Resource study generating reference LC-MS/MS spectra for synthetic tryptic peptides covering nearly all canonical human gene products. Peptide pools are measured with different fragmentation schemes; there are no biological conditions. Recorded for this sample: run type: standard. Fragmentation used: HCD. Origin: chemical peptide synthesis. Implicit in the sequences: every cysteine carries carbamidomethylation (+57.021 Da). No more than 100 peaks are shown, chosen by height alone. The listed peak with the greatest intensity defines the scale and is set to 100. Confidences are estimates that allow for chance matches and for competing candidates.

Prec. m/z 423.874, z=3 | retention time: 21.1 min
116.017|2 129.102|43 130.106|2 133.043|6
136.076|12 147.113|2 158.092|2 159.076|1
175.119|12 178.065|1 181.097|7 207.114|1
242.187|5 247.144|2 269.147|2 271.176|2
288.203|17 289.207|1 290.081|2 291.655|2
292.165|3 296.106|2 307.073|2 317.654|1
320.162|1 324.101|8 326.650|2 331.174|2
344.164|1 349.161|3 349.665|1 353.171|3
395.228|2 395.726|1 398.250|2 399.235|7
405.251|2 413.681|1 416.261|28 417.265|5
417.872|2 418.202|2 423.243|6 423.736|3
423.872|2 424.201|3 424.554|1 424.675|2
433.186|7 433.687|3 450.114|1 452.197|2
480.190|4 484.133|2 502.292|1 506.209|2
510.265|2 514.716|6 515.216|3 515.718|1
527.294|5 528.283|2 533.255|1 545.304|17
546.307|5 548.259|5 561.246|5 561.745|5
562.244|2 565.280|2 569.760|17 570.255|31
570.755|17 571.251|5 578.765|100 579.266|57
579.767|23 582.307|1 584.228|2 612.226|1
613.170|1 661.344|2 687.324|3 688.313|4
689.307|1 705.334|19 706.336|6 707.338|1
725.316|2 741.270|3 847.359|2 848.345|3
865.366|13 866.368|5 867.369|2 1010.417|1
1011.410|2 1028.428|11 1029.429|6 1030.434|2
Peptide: IKYCCEQLR
Assignment confidence: 99%
Modified residues: only the fixed ones
Theoretical neutral mass: 1268.6006 Da
Cleavages seen: 8 of 8
Measured neutral mass: 1268.600 Da
Assignments:
ion	m/z
immonium C(cam)	133.043
immonium Y	136.076
y1-NH3+	158.092
y1+	175.119
b2+	242.187
y2-NH3+	271.176
y2+	288.203
y2+ isotope	289.207
CE internal	290.081
KY internal	292.165
YC-CO internal	296.106
YC internal	324.101
y5-H2O++	344.164
y5++	353.171
y3-H2O+	398.250
y3-NH3+	399.235
b3+	405.251
y3+	416.261
y3+ isotope	417.265
parent-H2O+++	417.872
parent+++	423.872
y6++	433.186
y6++ isotope	433.687
CCE internal	450.114
KYC internal	452.197
YCC internal	484.133
y7-NH3++	506.209
y7++	514.716
y7++ isotope	515.216
y7++ 2nd isotope	515.718
y4-H2O+	527.294
y4+	545.304
y4+ isotope	546.307
b4+	565.280
y8-H2O++	569.760
y8-NH3++	570.255
y8-NH3++ isotope	570.755
y8++	578.765
y8++ isotope	579.266
y8++ 2nd isotope	579.767
KYCC internal	612.226
YCCE internal	613.170
y5-H2O+	687.324
y5-NH3+	688.313
y5+	705.334
y5+ isotope	706.336
y5+ 2nd isotope	707.338
b5+	725.316
y6-H2O+	847.359
y6-NH3+	848.345
y6+	865.366
y6+ isotope	866.368
y6+ 2nd isotope	867.369
y7-H2O+	1010.417
y7-NH3+	1011.410
y7+	1028.428
y7+ isotope	1029.429
y7+ 2nd isotope	1030.434